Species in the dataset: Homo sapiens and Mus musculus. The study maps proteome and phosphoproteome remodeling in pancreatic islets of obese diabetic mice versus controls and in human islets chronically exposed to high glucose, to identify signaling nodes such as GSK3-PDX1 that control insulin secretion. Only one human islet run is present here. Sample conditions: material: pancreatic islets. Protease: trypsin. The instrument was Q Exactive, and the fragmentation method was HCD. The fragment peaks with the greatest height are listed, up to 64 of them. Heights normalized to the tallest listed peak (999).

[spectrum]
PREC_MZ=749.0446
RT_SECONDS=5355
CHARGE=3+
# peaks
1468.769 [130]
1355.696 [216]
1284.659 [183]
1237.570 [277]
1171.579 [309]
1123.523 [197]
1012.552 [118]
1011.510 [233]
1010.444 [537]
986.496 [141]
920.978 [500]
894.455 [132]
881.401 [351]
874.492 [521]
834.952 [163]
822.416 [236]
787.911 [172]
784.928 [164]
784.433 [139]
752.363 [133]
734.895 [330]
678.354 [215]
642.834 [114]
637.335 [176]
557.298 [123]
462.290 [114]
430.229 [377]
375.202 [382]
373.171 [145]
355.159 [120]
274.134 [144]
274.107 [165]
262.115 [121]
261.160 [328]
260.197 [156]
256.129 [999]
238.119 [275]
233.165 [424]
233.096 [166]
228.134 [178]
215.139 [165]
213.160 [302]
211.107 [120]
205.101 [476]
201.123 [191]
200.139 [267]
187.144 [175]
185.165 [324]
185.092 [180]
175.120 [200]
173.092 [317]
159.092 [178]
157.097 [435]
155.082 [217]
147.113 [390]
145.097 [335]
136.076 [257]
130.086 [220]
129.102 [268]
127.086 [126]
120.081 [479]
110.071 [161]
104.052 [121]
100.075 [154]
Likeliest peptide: ATTMGDTVLAIC(cam)HPDSITTIK
Confidence: 99%
Elemental formula: C95H161N25O33S2; Precursor error: -0.5 ppm; Bonds covered: 13 of 20; Protein: Dystonin (DST, Q03001); Position in protein: 6982-7002
Peak identities: 104.05 [immonium M]; 110.07 [immonium H]; 129.10 [y1-H2O]; 130.09 [y1-NH3]; 145.10 [a2]; 147.11 [y1]; 155.08 [b2-H2O]; 173.09 [b2]; 256.13 [b3-H2O]; 260.20 [y2]; 373.17 [internal GDTV]; 462.29 [y4]; 642.83 [y11++]; 678.35 [y12++]; 734.90 [y13++]; 784.43 [y14++]; 784.93 [y14++ 13C]; 834.95 [y15++]; 874.49 [y8]; 920.98 [y17++]; 986.50 [y18++]; 1171.58 [y10]; 1284.66 [y11]; 1355.70 [y12]; 1468.77 [y13]